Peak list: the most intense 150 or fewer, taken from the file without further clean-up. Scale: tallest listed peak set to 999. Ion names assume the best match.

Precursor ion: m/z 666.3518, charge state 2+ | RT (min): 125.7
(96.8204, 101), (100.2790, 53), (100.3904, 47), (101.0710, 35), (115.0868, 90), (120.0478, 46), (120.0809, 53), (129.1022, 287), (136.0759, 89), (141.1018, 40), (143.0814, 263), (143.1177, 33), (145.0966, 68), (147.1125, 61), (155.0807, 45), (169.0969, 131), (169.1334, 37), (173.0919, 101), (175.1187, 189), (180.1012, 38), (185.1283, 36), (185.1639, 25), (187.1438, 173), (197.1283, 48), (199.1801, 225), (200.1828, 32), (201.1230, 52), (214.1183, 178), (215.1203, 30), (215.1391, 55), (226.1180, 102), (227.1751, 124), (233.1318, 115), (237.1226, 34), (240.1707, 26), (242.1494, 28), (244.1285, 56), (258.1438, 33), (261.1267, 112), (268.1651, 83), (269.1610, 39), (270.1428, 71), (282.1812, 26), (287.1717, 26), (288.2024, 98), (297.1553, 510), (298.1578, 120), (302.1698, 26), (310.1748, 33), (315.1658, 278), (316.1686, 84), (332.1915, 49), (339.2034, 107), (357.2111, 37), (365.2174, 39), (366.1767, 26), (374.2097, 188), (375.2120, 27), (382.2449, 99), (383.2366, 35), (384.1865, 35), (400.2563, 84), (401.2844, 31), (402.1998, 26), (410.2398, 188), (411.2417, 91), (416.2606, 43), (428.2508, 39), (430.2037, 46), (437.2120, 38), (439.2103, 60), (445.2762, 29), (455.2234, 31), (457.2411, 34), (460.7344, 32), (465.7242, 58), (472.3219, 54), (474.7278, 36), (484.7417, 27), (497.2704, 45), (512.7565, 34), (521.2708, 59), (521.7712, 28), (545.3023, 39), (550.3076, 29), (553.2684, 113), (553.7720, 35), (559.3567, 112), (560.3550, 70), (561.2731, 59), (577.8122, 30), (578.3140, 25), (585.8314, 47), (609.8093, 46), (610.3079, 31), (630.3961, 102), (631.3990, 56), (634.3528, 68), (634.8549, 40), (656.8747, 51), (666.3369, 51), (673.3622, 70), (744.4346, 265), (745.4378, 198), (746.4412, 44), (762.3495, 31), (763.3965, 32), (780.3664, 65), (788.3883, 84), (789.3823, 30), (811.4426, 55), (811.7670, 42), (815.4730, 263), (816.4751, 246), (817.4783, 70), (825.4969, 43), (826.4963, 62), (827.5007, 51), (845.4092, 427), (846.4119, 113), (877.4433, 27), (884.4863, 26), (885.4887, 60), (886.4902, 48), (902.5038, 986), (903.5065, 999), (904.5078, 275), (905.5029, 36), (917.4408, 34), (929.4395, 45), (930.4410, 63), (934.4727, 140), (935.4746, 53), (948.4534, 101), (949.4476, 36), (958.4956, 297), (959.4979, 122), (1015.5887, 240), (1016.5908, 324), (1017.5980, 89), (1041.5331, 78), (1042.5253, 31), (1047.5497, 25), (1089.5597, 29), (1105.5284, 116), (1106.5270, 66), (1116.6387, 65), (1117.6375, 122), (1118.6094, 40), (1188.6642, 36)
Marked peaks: imm. Q (101.0710); y(1) (175.1187); a(2) (199.1801); a(2) iso1 (200.1828); b(2) (227.1751); y(2) (288.2024); b(3) (374.2097); b(3) iso1 (375.2120); y(3) (416.2606); y(9)-CH4SO++ (521.2708); y(9)-CH4SO++ iso1 (521.7712); y(4) (545.3023); y(9)++ (553.2684); y(9)++ iso1 (553.7720); y(10)-CH4SO++ (577.8122); y(10)-CH4SO++ iso1 (578.3140); y(10)++ (609.8093); y(10)++ iso1 (610.3079); precursor-CH4SO++ (634.3528); precursor-CH4SO++ iso1 (634.8549); y(5) (673.3622); y(6) (788.3883); y(7) (845.4092); y(7) iso1 (846.4119); y(8) (958.4956); y(8) iso1 (959.4979); y(9)-CH4SO (1041.5331); y(9) (1105.5284); y(9) iso1 (1106.5270)
Call: LLM(ox)LGDQEQIR [very high, 99%]
Modified residues: oxidation on M3
Theoretical neutral mass: 1330.6915 Da
Error: -1.8 ppm
Backbone bonds with an ion: 10 of 10
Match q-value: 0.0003
Probable second peptide in the scan: AAATISANASAIIR [z=2] - b(2) (143.0814); b(3) (214.1183); b(4) (315.1658); y(3) (401.2844); b(5) (428.2508); y(4) (472.3219); y(5) (559.3567); y(6) (630.3961); y(7) (744.4346); y(8) (815.4730); y(9) (902.5038); y(10) (1015.5887); y(11) (1116.6387)

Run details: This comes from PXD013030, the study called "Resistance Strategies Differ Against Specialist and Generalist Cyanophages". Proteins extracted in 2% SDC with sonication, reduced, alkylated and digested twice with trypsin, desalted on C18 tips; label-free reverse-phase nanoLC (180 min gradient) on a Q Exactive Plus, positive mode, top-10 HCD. The sample: organism: Synechococcus; treatment: uninfected. The digestion used trypsin. How were the ions fragmented? By HCD.